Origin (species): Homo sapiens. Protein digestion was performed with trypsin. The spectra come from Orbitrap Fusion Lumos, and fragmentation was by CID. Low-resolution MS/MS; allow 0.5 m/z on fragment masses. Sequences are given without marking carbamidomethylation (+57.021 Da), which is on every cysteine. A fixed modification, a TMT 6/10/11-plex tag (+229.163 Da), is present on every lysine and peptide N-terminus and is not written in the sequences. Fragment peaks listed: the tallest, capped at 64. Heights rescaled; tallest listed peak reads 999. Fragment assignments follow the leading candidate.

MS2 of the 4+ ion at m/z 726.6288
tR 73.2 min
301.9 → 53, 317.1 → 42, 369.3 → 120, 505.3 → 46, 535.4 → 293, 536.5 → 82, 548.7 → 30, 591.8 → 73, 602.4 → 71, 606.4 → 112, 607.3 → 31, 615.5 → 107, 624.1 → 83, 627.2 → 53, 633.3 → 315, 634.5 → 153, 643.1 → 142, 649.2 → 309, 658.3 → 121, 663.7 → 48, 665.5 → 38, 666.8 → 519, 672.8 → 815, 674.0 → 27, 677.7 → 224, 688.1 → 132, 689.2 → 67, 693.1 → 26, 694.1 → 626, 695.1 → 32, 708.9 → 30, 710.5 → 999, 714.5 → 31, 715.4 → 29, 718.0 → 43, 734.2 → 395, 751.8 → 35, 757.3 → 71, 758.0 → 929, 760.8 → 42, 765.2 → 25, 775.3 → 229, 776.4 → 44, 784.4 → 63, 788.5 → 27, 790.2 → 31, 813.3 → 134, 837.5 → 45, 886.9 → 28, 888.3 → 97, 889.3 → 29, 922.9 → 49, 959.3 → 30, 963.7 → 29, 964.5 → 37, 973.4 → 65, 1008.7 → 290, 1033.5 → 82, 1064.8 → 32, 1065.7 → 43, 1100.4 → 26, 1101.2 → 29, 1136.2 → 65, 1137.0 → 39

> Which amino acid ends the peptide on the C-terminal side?
Arginine, R.

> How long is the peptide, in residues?
The peptide has 25 residues.

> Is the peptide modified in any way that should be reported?
Yes, report phosphorylation on S22.

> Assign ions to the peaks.
y(3) +PPR = 369.3, y(5) +PS[Phospho] = 633.3, y(5)^2+ = 317.1, y(7) +AA = 775.3, y(8) +L = 888.3, b(3) +TRD = 602.4, b(12)^2+ = 758.0, b(16)^3+ = 649.2, b(17)^2+ +A = 1008.7, b(17)^3+ = 672.8, b(18)^3+ +L = 710.5, b(19)^3+ +A = 734.2, b(20)^2+ +A = 1136.2, y(5)-H3PO4 = 535.4, y(6)-H3PO4 = 606.4, y(7)-H2O = 757.3, y(11)-H3PO4 = 1033.5, b(15)^3+ or b(9)-H2O^2+ = 615.5, b(22)-H3PO4^3+ or b(13)-H2O^2+ = 813.3, y(5)-H3PO4 iso1 = 536.5, y(6)-H3PO4 iso1 = 607.3, y(7) iso1 = 776.4, y(8) iso1 = 889.3

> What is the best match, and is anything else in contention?
TRDPTPRPPGLPEEATALAAPS[Phospho]PPR, probability 0.99

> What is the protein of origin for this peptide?
Scavenger receptor class F member 2 (SCARF2, Q96GP6), residues 721 to 745.

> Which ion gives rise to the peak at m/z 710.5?
The identity of the m/z 710.5 peak is b(18)^3+: the first 18 residues (TRDPTPRPPGLPEEATAL), charge 3+.